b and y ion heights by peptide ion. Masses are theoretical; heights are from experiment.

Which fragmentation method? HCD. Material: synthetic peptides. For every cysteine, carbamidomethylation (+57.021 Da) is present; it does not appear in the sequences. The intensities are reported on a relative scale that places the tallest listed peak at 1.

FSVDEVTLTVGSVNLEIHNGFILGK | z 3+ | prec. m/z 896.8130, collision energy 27
(147.113, 0.097)[y1] (235.108, 0.197)[b2] (317.218, 0.211)[y3]
(578.246, 0.149)[b5] (799.438, 0.432)[y15^2+] (848.973, 0.382)[y16^2+]
(891.446, 0.437)[b8] (899.497, 0.829)[y17^2+] (956.039, 0.188)[y18^2+]
(1006.562, 1.000)[y19^2+] (1056.097, 0.382)[y20^2+] (1178.131, 0.505)[y22^2+]
(1227.666, 0.193)[y23^2+]

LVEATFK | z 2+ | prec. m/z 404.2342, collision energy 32
(147.113, 0.388)[y1] (213.160, 0.268)[b2] (294.181, 0.355)[y2]
(342.202, 0.014)[b3] (347.692, 0.017)[y6^2+] (395.229, 0.251)[y3]
(466.266, 0.251)[y4] (595.309, 1.000)[y5] (694.377, 0.428)[y6]

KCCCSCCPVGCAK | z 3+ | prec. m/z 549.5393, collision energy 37
(147.113, 0.064)[y1] (218.150, 0.137)[y2] (225.085, 0.011)[b3^2+]
(289.133, 0.065)[b2] (305.101, 0.016)[b4^2+] (316.165, 0.144)[y6^2+]
(348.617, 0.040)[b5^2+] (378.181, 0.111)[y3] (396.181, 0.022)[y7^2+]
(428.632, 0.011)[b6^2+] (435.202, 0.619)[y4] (449.164, 0.115)[b3]
(534.270, 0.270)[y5] (609.194, 0.129)[b4] (631.323, 1.000)[y6]
(696.226, 0.173)[b5] (791.354, 0.113)[y7] (856.257, 0.084)[b6]
(951.385, 0.010)[y8] (1016.288, 0.036)[b7]

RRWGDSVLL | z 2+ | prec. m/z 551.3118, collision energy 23
(132.102, 0.028)[y1] (245.186, 0.130)[y2] (313.210, 0.040)[b2]
(336.172, 1.000)[b5^2+] (379.688, 0.071)[b6^2+] (429.222, 0.099)[b7^2+]
(485.764, 0.438)[b8^2+] (671.337, 0.064)[b5]